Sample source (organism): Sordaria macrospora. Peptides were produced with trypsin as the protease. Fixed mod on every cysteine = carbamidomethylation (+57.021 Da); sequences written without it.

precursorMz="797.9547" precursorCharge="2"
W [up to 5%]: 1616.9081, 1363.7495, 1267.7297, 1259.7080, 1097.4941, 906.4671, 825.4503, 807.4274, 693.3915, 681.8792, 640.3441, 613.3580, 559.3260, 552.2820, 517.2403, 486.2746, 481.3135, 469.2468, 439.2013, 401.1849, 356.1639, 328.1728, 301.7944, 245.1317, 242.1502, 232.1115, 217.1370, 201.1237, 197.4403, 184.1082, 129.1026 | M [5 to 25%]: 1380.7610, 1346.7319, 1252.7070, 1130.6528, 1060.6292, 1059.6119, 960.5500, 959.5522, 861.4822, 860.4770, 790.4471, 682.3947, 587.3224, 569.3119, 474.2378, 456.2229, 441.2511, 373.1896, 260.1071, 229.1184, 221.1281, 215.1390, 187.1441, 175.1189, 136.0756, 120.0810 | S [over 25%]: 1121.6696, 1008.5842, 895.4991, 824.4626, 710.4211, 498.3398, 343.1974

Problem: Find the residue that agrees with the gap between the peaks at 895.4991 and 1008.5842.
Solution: The residue mass of leucine or isoleucine (L/I) is 113.0841, which matches the gap of 113.0851.

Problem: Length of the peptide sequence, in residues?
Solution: Length: 14 residues.

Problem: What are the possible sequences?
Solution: TIQMLLANPDPILR [near certain, 99%]

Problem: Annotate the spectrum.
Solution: {"175.1189": "y1", "187.1441": "a2", "215.1390": "b2", "217.1370": "internal ML-CO", "232.1115": "internal QM-CO", "242.1502": "internal IQ", "245.1317": "internal ML", "260.1071": "internal QM", "343.1974": "b3", "373.1896": "internal IQM", "456.2229": "b4-H2O", "474.2378": "b4", "481.3135": "y4-NH3", "486.2746": "internal IQML", "498.3398": "y4", "559.3260": "a5", "569.3119": "b5-H2O", "587.3224": "b5", "681.8792": "y12-H2O²⁺", "682.3947": "b6-H2O", "693.3915": "y6-NH3", "710.4211": "y6", "824.4626": "y7", "895.4991": "y8", "1008.5842": "y9", "1121.6696": "y10", "1252.7070": "y11", "1363.7495": "y12-NH3", "1380.7610": "y12"}